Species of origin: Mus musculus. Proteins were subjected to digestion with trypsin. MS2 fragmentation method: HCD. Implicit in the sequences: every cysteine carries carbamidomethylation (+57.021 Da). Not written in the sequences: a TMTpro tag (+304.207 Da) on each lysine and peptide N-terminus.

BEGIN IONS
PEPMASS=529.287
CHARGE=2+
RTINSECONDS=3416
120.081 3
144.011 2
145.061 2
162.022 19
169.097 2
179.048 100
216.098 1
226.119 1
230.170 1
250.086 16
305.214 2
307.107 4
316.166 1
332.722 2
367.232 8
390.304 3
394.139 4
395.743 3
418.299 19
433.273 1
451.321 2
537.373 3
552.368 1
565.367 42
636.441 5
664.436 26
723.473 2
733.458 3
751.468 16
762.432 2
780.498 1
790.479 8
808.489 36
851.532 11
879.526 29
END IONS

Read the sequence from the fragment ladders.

Neutral precursor mass: 1056.559 Da, from m/z 529.287 at charge 2+.

Stepping through the y ions from the C-terminus, beginning from water plus a proton (19.018):
y1 179.048: +160.030 = C(+57.02)
y2 250.086: +71.038 = A
y3 307.107: +57.021 = G
y4 394.139: +87.032 = S
Beyond the last y ion, up to the whole peptide (MH+): 663.43 = unidentified residues

b ladder, starting at 1.007 for a proton, read from the N-terminus:
b1 418.299: +417.292 = L/I with the terminal +304.21
b2 565.367: +147.068 = F
b3 664.436: +99.069 = V
b4 751.468: +87.032 = S
b5 808.489: +57.021 = G
b6 879.526: +71.037 = A
Step from the final b ion to the whole peptide (MH+ - H2O): 160.03 = C(+57.02)

Result: LFVSGAC, 1056.560 Da (calculated). The ladders do not distinguish L from I.

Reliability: very high, 99%
Fragment assignments: F immonium (120.081), int SG (145.061), y1 (179.048), int SGA (216.098), y2 (250.086), whole tag (305.214), y3 (307.107), a1 (390.304), y4 (394.139), b1 (418.299), a2 (537.373), b2 (565.367), a3 (636.441), b3 (664.436), a4 (723.473), b4-H2O (733.458), b4 (751.468), a5 (780.498), b5-H2O (790.479), b5 (808.489), a6 (851.532), b6 (879.526)